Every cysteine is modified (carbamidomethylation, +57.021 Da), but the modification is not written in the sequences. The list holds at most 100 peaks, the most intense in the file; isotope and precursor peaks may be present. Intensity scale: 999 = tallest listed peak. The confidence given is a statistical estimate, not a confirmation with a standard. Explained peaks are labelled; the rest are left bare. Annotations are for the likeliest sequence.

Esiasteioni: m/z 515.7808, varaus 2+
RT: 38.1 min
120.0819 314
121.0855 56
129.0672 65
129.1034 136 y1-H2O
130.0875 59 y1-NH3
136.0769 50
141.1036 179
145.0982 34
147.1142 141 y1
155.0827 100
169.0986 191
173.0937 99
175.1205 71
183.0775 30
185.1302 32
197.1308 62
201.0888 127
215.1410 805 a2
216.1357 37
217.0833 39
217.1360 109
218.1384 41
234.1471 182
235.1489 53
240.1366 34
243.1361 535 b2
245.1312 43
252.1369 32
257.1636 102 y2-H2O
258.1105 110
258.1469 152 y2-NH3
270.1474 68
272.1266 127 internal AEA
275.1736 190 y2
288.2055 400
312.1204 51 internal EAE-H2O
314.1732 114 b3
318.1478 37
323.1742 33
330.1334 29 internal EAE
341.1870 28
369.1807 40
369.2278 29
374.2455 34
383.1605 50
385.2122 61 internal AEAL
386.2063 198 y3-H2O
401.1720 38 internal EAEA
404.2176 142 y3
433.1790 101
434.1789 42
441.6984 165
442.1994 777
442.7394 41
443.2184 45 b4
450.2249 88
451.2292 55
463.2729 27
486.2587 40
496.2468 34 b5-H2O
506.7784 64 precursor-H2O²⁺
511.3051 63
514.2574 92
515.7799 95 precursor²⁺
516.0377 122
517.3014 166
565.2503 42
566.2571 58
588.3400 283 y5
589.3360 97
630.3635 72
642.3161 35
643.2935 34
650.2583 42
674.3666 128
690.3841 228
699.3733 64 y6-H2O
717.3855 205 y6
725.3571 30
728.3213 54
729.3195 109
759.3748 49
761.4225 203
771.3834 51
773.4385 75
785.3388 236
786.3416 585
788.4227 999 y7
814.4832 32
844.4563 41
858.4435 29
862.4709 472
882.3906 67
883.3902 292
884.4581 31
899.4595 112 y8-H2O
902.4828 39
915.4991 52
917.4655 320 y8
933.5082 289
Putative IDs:
1. LEAEALEQK: confident, 99%
Mods: none; Theoretical neutral mass: 1029.5342 Da; Intensity explained: 39%; Residues the ladder does not order: A5-L6
Another precursor seems to contribute: FPGYDSESK (2+, m/z 515.24): y2 234.15, b2 245.13, y4 450.22, y5 565.25, y6 728.32, y7 785.34, y8 882.39

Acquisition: Digestion protease: trypsin. For these measurements the instrument was Orbitrap Fusion Lumos and fragmentation was done by HCD.